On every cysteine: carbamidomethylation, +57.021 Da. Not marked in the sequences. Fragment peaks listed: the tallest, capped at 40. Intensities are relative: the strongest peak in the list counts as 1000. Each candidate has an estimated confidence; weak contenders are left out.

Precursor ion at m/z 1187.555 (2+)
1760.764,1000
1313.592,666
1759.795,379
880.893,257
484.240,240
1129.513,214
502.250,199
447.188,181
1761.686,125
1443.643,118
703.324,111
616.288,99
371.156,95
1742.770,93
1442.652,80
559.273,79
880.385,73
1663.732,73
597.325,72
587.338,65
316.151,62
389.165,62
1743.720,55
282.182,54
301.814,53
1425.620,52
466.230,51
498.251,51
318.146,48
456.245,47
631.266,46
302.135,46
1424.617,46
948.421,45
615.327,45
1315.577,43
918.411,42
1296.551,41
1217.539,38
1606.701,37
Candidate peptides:
- LSVSDIPGYEPSPNSQSGPGEEK - 90%
Modified residues: none
Chemical formula: C101H156N26O40
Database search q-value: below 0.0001
From protein: Serine hydrolase domain-containing protein (SMACR_09108, A0A8S8ZE70)
Residues: 151-173
Protein's organism: Sordaria macrospora
Order taken from the database: L1-D5, P7-Y9, P11-S12, P13-N14, S15-Q16, P19-K23
Peak annotations:
1760.764,1000 <?>
1313.592,666 <y13>
1759.795,379 <y17>
880.893,257 <?>
484.240,240 <b5-H2O>
1129.513,214 <y11>
502.250,199 <b5>
447.188,181 <int(PGYE)>
1761.686,125 <?>
1443.643,118 <y14 isotope>
703.324,111 <y7>
616.288,99 <y6>
371.156,95 <?>
1742.770,93 <y17-NH3>
1442.652,80 <y14>
559.273,79 <y5>
880.385,73 <y17++>
1663.732,73 <?>
597.325,72 <b6-H2O>
587.338,65 <a6>
316.151,62 <int(SDI)>
389.165,62 <int(SVSD)>
1743.720,55 <?>
282.182,54 <b3-H2O>
301.814,53 <?>
1425.620,52 <y14-NH3>
466.230,51 <?>
498.251,51 <?>
318.146,48 <int(PGY)>
456.245,47 <?>
631.266,46 <int(PGYEPS)>
302.135,46 <int(VSD)>
1424.617,46 <y14-H2O>
948.421,45 <?>
615.327,45 <b6>
1315.577,43 <?>
918.411,42 <y9>
1296.551,41 <y13-NH3>
1217.539,38 <?>
1606.701,37 <?>

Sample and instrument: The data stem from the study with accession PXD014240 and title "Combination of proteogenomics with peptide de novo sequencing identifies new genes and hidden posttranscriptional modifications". The sample was sourced from Sordaria macrospora. Sample details: strain: R19027 (wild type); genotype: wild type; genome: PRJNA391581; material: mycelium; time: 7 days; medium: BMM liquid medium; method: trypsin digestion, pH 8. Digestion protease: trypsin.